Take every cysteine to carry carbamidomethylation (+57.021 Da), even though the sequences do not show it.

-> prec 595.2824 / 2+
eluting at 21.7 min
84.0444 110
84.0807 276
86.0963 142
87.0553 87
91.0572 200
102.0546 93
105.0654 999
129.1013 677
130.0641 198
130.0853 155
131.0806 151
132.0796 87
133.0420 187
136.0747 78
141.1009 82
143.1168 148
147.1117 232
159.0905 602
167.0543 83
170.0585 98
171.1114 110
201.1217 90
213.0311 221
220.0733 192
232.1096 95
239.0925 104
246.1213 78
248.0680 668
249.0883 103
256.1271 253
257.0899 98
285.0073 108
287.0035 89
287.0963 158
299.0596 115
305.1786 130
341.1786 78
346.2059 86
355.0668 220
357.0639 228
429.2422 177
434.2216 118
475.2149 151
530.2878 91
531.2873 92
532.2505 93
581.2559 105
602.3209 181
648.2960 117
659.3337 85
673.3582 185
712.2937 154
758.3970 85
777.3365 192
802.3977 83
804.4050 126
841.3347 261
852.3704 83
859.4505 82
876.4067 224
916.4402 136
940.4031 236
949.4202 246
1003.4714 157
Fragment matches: y1-H2O = 129.10, imm(W) = 159.09, imm(K-NH3) = 84.08, y1 = 147.11, y7 = 673.36, y6 = 602.32, y10 = 1003.47, y1-NH3 = 130.09, b7-H2O = 712.29, y9 = 916.44, imm(E-H2O) = 84.04, imm(E) = 102.05, y5 = 531.29, imm(N) = 87.06, y3 = 346.21, y8 = 802.40, a2 = 246.12
Best hit: WSNEAAANAQK
Estimated confidence: confident
PTMs: none | Calculated mass: 1188.5523 Da | Error: -1.8 ppm | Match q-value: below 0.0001 | Protein match: Cysteine rich secretory protein 3 (CRISP3, A0A671VN15) | Position in protein: 48-58 | Species: Sparus aurata | Measured neutral mass: 1188.550 Da
Likely co-fragmented peptide: SCVEMM[+15.9949]EGTK [z=2] - b2 = 248.07, y3 = 305.18, y4 = 434.22, y5 = 581.26, y7 = 841.33, y8 = 940.40

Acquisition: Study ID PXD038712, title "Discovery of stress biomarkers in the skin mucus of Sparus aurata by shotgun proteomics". Organism of origin: Sparus aurata. Sample conditions: material: skin mucus; treatment: hypoxia. Proteolysis was carried out with trypsin. Instrument = Q Exactive.